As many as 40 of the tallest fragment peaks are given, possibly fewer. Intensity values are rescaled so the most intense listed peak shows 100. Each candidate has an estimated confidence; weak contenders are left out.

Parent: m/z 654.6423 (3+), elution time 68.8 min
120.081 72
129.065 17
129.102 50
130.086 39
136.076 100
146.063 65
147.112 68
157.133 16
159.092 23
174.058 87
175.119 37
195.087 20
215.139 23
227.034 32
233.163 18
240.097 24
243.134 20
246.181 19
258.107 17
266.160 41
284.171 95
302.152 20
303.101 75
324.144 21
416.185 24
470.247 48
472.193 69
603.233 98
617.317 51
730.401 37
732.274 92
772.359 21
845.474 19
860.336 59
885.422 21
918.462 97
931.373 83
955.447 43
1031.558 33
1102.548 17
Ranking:
#1 HGYNMEQALGMLFWHK (confidence 99%)
Modified residues: none
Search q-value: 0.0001
Source protein: REST corepressor 1 (RCOR1, Q9UKL0)
Peak assignments: {"y1": 147.112, "y2": 284.171, "y3": 470.247, "y4": 617.317, "y5": 730.401, "y7": 918.462, "b2": 195.087, "b4": 472.193, "b5": 603.233, "b6": 732.274, "b7": 860.336, "b8": 931.373, "y1-H2O": 129.102, "y1-NH3": 130.086, "y2-H2O": 266.160, "internal-EQ-H2O": 240.097, "internal-EQ": 258.107, "internal-LGM": 302.152, "internal-WH": 324.144, "imm F": 120.081, "imm Y": 136.076, "imm W": 159.092}

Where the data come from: Sample: Homo sapiens. Sample conditions: strain: HepG2-NTCP-K7; material: cell extract; time: 5 min; extract: streptavidin bead pull-down, urea elution. Peptides were generated by digestion with trypsin. Run on Orbitrap Exploris 480, fragmented with HCD.